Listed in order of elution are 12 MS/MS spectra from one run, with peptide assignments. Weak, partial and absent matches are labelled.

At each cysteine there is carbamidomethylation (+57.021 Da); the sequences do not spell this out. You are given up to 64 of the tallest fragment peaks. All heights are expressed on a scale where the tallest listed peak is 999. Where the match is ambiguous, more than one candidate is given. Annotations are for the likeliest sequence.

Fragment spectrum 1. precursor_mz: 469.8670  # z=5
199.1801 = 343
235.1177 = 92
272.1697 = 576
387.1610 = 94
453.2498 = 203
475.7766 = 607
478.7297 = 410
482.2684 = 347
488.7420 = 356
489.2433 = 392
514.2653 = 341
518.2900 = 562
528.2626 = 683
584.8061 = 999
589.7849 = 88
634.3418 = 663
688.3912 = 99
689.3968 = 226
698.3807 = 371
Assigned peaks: y4 at 482.2684, y9^2 at 475.7766, b3 +RDD at 387.1610, b8^2 at 478.7297, b9^2 +V at 528.2626, b10^2 +L at 584.8061, b11^2 +V at 634.3418, b12^2 +K at 698.3807, PH internal at 235.1177
Top hit: RDDVERGQVLVKPGSVKPHTK (confidence 0.90)
Modified residues: none | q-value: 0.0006

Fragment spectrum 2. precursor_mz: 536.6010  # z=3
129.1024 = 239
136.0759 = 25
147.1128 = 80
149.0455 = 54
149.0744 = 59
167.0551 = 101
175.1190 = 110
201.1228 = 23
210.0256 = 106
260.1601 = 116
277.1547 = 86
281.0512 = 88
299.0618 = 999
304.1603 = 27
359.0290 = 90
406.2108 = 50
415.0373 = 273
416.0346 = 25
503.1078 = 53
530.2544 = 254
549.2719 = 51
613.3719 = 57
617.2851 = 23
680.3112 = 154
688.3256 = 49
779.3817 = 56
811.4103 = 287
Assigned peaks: y1 +R at 175.1190, y4 +STW at 549.2719, y5 +M at 680.3112, y6 +V at 779.3817, b9^2 at 530.2544
Top hit: NQQHLAHVMSTWR (confidence 0.90)
Modified residues: none | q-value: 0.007 | Source protein: Polysaccharide biosynthesis protein (wbpM, Q88LX2) | Protein's organism: Pseudomonas putida

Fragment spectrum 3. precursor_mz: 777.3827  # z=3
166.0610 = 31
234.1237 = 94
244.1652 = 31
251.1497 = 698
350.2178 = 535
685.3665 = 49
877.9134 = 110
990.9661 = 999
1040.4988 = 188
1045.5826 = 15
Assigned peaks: y5 at 685.3665, y15^2 at 877.9134, y17^2 +PE at 990.9661, y18^2 +V at 1040.4988, b2 +LH at 251.1497, b3 +V at 350.2178
Top hit: LHVPEPTGRPGCQTDFSYLR (confidence 0.60)

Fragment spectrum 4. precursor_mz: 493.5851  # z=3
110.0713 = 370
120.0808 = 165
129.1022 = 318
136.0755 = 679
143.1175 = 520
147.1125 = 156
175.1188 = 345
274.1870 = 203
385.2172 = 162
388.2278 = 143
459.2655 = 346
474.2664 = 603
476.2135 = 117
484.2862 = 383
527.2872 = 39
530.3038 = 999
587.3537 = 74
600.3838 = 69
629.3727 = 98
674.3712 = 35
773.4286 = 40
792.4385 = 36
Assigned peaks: y1 +R at 175.1188, y3 +VN at 388.2278, y4 +A at 459.2655, y5 +A at 530.3038, y6 +V at 629.3727, y7 +Y at 792.4385, b5 at 527.2872, a2 at 143.1175, immonium Y at 136.0755
Top hit: GIENLCYVAAVNR (confidence 0.99)
Modified residues: only the fixed ones | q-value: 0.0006 | Source protein: Omega-amidase YafV (PP_0859, Q88PJ1) | Protein's organism: Pseudomonas putida

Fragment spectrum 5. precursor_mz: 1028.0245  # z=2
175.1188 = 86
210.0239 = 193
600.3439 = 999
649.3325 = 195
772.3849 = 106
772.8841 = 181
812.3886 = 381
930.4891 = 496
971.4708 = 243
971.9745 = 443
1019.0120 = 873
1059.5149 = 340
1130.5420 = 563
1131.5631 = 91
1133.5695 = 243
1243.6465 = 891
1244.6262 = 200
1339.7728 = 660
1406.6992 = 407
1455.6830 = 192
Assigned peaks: y1 +R at 175.1188, y6 at 600.3439, y9 +GCI at 930.4891, y10 +E at 1059.5149, y11 +A at 1130.5420, y12 +L at 1243.6465, y13 +Y at 1406.6992, y14^2 +H at 772.3849, y18^2 at 971.4708, b6 at 649.3325, b7 +Y at 812.3886, b13 at 1455.6830, precursor-H2O^2 at 1019.0120, y14^2 isotope at 772.8841, y18^2 isotope at 971.9745
Top hit: LPSVDHYLAEGCIPGGTLR (confidence 0.99)
Modified residues: only the fixed ones | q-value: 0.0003 | Source protein: Selenide, water dikinase (selD, P59392) | Protein's organism: Pseudomonas putida

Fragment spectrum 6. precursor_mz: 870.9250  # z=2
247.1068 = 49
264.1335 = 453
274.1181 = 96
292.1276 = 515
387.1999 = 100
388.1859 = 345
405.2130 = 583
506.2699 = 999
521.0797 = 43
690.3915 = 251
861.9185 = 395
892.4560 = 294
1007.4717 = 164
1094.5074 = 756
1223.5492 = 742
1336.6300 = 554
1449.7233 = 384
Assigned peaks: y4 at 506.2699, y6 +AL at 690.3915, y8 +SD at 892.4560, y9 +D at 1007.4717, y10 +S at 1094.5074, y11 +E at 1223.5492, y12 +L at 1336.6300, y13 +L at 1449.7233, b2 +QY at 292.1276, b3 +L at 405.2130, b2-H2O at 274.1181, b3-H2O at 387.1999, b3-NH3 at 388.1859, a2 at 264.1335, precursor-H2O^2 at 861.9185
Top hit: QYLLESDSDALPFSR (confidence 0.99)
Modified residues: none | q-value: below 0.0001 | Source protein: Glutamate synthase, large subunit (PP_1060, Q88NZ3) | Protein's organism: Pseudomonas putida

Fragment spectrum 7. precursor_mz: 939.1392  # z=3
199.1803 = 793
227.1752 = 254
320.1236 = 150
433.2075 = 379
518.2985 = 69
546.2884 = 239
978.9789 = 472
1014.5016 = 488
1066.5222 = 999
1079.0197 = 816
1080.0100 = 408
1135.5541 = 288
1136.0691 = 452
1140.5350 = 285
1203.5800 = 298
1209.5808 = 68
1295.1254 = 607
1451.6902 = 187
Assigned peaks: y9 at 1066.5222, y10 +H at 1203.5800, y12 +TF at 1451.6902, y17^2 at 978.9789, y18^2 +A at 1014.5016, y19^2 +E at 1079.0197, y20^2 +I at 1135.5541, y23^2 +GDF at 1295.1254, b2 +II at 227.1752, b5 +GDF at 546.2884, a2 at 199.1803, a5 at 518.2985, GDF internal at 320.1236, IGDF internal at 433.2075
Top hit: IIGDFIEAGATYITFHPEATQHIDR (confidence 0.90)
Modified residues: none | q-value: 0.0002 | Source protein: Ribulose-phosphate 3-epimerase (rpe, Q88QS3) | Protein's organism: Pseudomonas putida

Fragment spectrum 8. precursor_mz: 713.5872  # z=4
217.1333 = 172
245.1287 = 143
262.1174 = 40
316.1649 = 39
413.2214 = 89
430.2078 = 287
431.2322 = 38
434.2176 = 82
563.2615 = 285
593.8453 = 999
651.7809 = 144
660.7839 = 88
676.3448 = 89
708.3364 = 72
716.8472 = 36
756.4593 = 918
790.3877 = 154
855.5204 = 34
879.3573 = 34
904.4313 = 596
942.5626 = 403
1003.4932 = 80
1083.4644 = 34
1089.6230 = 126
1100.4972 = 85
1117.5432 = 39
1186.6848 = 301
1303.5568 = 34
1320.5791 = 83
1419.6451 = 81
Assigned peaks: y3 +QMR at 434.2176, y4 +E at 563.2615, y5 +L at 676.3448, y6 +N at 790.3877, y7 +N at 904.4313, y8 +V at 1003.4932, y9 +N at 1117.5432, y12^2 +PAF at 716.8472, b10 at 1100.4972, b12 +YG at 1320.5791, b12^2 at 660.7839, b13 +V at 1419.6451, y12-NH3^2 at 708.3364, b8-NH3 at 879.3573, b10-NH3 at 1083.4644, b12-NH3 at 1303.5568, b12-H2O^2 at 651.7809, PAF internal at 316.1649, PAFN internal at 430.2078
Top hit: QMLDHAAEFGYGVPAFNVNNLEQMR (confidence 0.90)
Modified residues: none | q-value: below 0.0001 | Source protein: Fructose-1,6-bisphosphate aldolase (fba, Q88D67) | Protein's organism: Pseudomonas putida

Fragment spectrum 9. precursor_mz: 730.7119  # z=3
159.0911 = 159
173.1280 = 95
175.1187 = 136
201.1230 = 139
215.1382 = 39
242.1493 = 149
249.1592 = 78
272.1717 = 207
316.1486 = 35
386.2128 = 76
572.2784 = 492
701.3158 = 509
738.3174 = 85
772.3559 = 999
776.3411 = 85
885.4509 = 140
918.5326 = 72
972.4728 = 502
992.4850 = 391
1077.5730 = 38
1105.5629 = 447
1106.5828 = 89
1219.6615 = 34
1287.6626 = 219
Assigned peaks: y1 +R at 175.1187, y2 +P at 272.1717, y3 +N at 386.2128, y5 +GE at 572.2784, y6 +E at 701.3158, y7 +A at 772.3559, y8 +I at 885.4509, y9 +S at 972.4728, b8 at 992.4850, b9 +L at 1105.5629, b11-H2O at 1287.6626, a9 at 1077.5730, LS-CO internal at 173.1280, LS internal at 201.1230
Top hit: YREMLLEGLLSIAEGENPR (confidence 0.50) / YREMLLEGILSIAEGENPR (confidence 0.50)
Leucine and isoleucine cannot be told apart here.

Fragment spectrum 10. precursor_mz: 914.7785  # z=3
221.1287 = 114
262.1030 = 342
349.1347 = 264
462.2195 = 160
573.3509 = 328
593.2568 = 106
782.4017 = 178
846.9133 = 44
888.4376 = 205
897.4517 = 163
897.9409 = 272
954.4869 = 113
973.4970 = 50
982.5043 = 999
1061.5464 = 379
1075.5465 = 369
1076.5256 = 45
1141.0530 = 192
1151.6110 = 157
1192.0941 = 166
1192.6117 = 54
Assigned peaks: y2 +DQ at 262.1030, y3 +S at 349.1347, y4 +L at 462.2195, y5 +M at 593.2568, b5 at 573.3509, b10 at 1151.6110, b14^2 at 782.4017, b16^2 +ET at 897.4517, b18^2 +LG at 982.5043, b19^2 +W at 1075.5465, b16-H2O^2 at 888.4376, b18-H2O^2 at 973.4970
Top hit: LRGFVPGWHTPSLDETLGWMLSDQ (confidence 0.90)
Modified residues: none | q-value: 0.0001 | Source protein: Oxidoreductase Rmd (rmd, Q88LX7) | Protein's organism: Pseudomonas putida

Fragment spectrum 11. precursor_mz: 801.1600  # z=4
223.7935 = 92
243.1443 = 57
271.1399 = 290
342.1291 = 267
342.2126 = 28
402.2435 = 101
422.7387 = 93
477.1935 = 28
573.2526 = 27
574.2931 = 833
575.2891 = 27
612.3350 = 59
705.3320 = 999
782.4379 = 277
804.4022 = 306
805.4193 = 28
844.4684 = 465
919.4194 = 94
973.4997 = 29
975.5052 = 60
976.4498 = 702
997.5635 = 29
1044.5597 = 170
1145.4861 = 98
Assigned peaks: y3 +LNR at 402.2435, y5 +GD at 574.2931, y6 +M at 705.3320, y7 +V at 804.4022, y8 +D at 919.4194, y9 +G at 976.4498, b4 at 271.1399, b7 +VLE at 612.3350, b19^2 at 975.5052, b17-H2O^2 at 844.4684, a4 at 243.1443, PED internal at 342.1291
Top hit: GGGVVLEPIMKVEVVTPEDYLGDVMGDLNR (confidence 0.90)
Modified residues: none | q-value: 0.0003 | Source protein: Elongation factor G 1 (fusA, Q88QN8) | Protein's organism: Pseudomonas putida

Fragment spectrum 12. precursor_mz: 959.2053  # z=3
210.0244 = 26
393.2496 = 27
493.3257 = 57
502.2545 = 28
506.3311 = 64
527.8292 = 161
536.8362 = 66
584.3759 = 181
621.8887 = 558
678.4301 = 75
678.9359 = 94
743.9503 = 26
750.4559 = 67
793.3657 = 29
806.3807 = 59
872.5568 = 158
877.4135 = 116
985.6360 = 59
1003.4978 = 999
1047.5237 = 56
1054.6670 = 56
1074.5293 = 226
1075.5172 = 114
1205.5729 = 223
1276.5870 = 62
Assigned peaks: y8 at 793.3657, y10 +PI at 1003.4978, y10^2 at 502.2545, y11 +A at 1074.5293, y12 +M at 1205.5729, b7 at 750.4559, PPVV internal at 393.2496, PPVVI internal at 506.3311
Top hit: MLPPVVIGPVIISIGLAMAPIAANMAMGK (confidence 0.60)

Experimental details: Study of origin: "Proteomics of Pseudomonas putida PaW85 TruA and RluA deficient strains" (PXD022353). Derived from Pseudomonas putida KT2440. Sample conditions: strain: PaW85 (KT2440 isogenic); material: whole cells; genotype: rluA deletion; medium: M9 glucose + casamino acids; time: mid-log phase. The digesting enzyme was trypsin. The data come from LTQ Orbitrap XL.